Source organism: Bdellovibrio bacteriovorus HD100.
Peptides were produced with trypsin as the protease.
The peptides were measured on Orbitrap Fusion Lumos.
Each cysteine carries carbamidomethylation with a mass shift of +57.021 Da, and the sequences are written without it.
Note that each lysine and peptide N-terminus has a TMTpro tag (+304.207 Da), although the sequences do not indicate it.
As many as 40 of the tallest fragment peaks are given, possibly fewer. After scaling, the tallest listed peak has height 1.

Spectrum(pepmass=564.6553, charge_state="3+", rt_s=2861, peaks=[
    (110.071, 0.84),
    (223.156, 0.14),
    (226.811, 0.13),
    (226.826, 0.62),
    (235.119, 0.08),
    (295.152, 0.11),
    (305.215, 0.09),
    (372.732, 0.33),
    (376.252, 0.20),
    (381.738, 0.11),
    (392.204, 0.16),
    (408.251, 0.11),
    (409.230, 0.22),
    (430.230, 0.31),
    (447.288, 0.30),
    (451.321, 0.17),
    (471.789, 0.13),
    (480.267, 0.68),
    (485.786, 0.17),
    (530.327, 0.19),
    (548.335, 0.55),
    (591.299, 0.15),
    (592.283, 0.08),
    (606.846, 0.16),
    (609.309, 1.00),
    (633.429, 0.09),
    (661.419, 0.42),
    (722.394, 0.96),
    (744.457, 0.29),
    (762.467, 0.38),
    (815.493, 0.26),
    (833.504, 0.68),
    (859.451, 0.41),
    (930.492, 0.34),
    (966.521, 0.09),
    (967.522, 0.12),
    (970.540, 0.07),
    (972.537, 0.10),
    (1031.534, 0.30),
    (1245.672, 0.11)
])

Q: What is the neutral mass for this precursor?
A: A neutral mass of 1690.944 Da follows from (m/z − 1.00728) × 3.

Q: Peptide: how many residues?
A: Residue count: 13.

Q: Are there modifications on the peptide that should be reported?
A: No, there is none to report.

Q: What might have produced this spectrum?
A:
1. AATLTAHIEAPHR - confident

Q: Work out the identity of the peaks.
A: 609.309 is y(5)+; 722.394 is y(6)+; 110.071 is immonium H; 480.267 is y(4)+; 833.504 is b(6)+; 548.335 is b(3)+; 661.419 is b(4)+; 859.451 is y(7)+; 762.467 is b(5)+; 930.492 is y(8)+; 430.230 is y(7)++; 1031.534 is y(9)+; 447.288 is b(2)+; 744.457 is b(5)-H2O+; 815.493 is b(6)-H2O+; 409.230 is y(3)+; 376.252 is b(1)+; 530.327 is b(3)-H2O+; 485.786 is b(7)++; 606.846 is b(9)++; 392.204 is y(3)-NH3+; 591.299 is y(5)-H2O+; 295.152 is y(2)-NH3+; 1245.672 is y(11)+; 305.215 is intact tag; 633.429 is a(4)+; 235.119 is internal PH; 592.283 is y(5)-NH3+

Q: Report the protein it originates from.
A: Thiol:disulfide interchange protein (dsbD, Q6MIB0), residues 159 to 171.

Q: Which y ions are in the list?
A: y3, y4, y5, y6, y7, y8, y9 and y11.

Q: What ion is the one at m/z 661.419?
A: m/z 661.419 represents b(4)+, namely the first 4 residues (AATL), charge 1+.

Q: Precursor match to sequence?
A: Error +0.1 ppm vs. calculated m/z 564.6553.